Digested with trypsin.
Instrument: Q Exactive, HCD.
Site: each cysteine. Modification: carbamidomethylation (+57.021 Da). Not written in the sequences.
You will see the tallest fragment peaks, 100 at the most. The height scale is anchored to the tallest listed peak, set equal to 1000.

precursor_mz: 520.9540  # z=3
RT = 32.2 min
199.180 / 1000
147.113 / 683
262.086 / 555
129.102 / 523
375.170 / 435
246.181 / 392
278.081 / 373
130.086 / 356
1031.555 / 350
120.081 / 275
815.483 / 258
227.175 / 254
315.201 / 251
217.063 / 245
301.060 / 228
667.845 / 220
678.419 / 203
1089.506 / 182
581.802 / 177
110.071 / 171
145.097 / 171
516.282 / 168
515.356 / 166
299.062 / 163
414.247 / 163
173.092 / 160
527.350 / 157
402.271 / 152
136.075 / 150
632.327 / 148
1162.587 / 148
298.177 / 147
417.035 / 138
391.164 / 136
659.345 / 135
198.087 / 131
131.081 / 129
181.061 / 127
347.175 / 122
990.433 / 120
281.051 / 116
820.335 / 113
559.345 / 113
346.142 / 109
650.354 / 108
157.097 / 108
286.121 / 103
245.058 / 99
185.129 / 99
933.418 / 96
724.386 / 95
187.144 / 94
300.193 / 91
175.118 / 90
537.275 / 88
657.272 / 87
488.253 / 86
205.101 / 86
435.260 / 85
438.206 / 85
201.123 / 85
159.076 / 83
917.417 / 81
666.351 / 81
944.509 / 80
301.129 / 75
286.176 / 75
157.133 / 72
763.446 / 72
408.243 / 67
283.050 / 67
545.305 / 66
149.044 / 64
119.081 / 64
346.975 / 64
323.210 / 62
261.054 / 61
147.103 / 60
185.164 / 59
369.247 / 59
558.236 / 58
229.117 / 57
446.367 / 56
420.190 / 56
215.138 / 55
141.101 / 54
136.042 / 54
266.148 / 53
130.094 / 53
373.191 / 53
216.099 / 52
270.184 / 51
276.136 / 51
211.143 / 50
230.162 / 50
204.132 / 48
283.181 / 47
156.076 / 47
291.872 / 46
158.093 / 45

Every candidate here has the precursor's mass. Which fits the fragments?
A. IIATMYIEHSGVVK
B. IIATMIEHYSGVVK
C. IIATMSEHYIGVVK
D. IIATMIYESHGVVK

Answer: C
Matches among the b and y ions: 11 for A, 11 for B, 16 for C and 11 for D.

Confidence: firm
Fragment assignments: a2 at 199.180 | y1 at 147.113 | y1-H2O at 129.102 | y2 at 246.181 | y1-NH3 at 130.086 | y9 at 1031.555 | y7 at 815.483 | b2 at 227.175 | y12 2+ at 667.845 | y6 at 678.419 | y10 2+ at 581.802 | imm H at 110.071 | y9 2+ at 516.282 | y5 at 515.356 | y4 at 402.271 | imm Y at 136.075 | y11 2+ at 632.327 | y10 at 1162.587 | int. ATMS at 391.164 | y13 2+ at 724.386 | y8 at 944.509 | int. IAT at 286.176 | y7 2+ at 408.243 | int. IGV at 270.184